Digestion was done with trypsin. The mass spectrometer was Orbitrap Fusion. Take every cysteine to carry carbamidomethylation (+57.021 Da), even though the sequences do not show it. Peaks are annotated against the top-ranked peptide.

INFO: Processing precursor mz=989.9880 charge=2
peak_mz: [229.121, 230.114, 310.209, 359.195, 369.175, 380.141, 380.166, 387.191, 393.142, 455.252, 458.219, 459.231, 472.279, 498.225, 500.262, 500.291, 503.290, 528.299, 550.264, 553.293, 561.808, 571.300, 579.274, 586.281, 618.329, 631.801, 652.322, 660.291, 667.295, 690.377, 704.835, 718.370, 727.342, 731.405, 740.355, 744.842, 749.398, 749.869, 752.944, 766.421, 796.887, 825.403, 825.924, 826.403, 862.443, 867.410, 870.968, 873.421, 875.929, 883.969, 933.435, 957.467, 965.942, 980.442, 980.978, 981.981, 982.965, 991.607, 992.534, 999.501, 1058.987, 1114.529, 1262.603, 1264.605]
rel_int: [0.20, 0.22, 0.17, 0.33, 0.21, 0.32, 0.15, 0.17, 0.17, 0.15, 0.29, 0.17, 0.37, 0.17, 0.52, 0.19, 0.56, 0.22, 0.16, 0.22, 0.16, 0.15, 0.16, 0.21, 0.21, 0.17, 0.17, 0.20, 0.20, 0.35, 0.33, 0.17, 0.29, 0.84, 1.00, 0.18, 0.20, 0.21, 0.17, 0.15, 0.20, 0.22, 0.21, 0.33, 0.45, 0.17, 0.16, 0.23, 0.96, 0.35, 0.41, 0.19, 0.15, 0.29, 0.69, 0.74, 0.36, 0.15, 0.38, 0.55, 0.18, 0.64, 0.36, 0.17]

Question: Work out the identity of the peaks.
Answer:
y4: 503.290
y5: 618.329
y6: 731.405
y7: 862.443
y8: 999.501
y9: 1114.529
y11(2+): 704.835
y12(2+): 740.355
y13(2+): 796.887
y14(2+): 825.403
y15(2+): 875.929
y16(2+): 933.435
b2: 229.121
b4: 387.191
b5: 500.262
b6: 571.300
b7: 718.370
y15-17(2+): 867.410
b4-18: 369.175
b6-18: 553.293
b10-18(2+): 550.264
a7: 690.377
precursor-18(2+): 980.978

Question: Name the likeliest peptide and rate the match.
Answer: IDTGIAFFDHMLDQISR (99%)

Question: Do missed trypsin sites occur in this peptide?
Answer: Zero.

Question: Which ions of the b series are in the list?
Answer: b2, b4, b5, b6 and b7.

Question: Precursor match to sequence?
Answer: Error in ppm: -0.2 (calculated m/z 989.9882).

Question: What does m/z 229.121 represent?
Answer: The signal at m/z 229.121 is annotated b2: the first 2 residues (ID), charge 1+.